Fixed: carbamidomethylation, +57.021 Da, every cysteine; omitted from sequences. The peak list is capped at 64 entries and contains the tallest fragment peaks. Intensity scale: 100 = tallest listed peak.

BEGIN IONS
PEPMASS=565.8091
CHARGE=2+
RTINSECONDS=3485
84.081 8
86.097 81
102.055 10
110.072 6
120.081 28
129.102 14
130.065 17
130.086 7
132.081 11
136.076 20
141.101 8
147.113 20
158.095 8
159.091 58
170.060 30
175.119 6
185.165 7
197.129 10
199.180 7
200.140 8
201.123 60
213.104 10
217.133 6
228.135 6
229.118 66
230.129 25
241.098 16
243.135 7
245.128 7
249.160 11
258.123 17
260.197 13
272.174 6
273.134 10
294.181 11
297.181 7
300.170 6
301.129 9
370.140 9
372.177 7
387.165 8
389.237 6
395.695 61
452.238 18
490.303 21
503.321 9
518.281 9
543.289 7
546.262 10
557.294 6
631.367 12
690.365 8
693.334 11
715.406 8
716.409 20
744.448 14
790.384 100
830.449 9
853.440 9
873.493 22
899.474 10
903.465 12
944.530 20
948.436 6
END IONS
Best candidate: WAELLEEIK (firm)
PTMs: none
Calculated monoisotopic mass: 1129.6019 Da
Precursor error: +1.5 ppm
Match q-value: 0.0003
Protein: KASH domain-containing protein (PSYICH_LOCUS12718, A0A9P0D983)
Residues: 3301-3309
Measured neutral mass: 1129.604 Da
Order not fixed by the main ion series: none
Identified fragments: K-NH3 immonium = 84.081, L/I immonium = 86.097, E immonium = 102.055, y1-H2O = 129.102, y1-NH3 = 130.086, y1 = 147.113, W immonium = 159.091, a2 = 230.129, b2 = 258.123, y2 = 260.197, int(LEE) = 372.177, b3 = 387.165, y3 = 389.237, y4 = 518.281, p-NH3++ = 557.294, y5 = 631.367, y6 = 744.448, y7 = 873.493, y8 = 944.530

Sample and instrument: Source species: Psylliodes chrysocephalus. Conditions of this sample: material: whole body, adult females (pool of 4). Peptides were produced with trypsin as the protease. MS/MS on Q Exactive, fragmentation by HCD.